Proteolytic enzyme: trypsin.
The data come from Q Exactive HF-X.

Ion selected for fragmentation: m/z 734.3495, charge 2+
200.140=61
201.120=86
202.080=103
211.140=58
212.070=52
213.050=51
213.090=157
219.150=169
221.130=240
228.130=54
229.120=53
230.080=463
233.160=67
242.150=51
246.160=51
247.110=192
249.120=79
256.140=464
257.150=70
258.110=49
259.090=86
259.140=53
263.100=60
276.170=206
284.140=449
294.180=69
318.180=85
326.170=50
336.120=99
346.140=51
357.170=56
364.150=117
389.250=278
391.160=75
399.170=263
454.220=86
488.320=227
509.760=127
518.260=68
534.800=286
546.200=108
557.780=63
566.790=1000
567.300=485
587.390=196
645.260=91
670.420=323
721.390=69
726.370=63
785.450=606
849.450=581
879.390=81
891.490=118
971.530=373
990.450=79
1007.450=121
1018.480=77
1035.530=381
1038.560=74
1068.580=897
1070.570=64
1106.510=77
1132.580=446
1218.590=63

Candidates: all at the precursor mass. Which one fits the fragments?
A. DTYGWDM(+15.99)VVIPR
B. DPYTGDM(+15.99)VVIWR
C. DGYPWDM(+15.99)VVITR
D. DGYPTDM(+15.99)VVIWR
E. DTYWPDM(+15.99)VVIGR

C

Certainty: 0.99
Fragment assignments: y9^2+ 566.790, y9-CH4SO 1068.580, y7-CH4SO 785.450, y7 849.450, y9 1132.580, y8 1035.530, y8-CH4SO 971.530, y6-CH4SO 670.420, y3 389.250, y4 488.320, y2 276.170, y5 587.390, y8-NH3^2+ 509.760, int(PWDM(+15.99)) 546.200, b3 336.120, y8^2+ 518.260, y2-NH3 259.140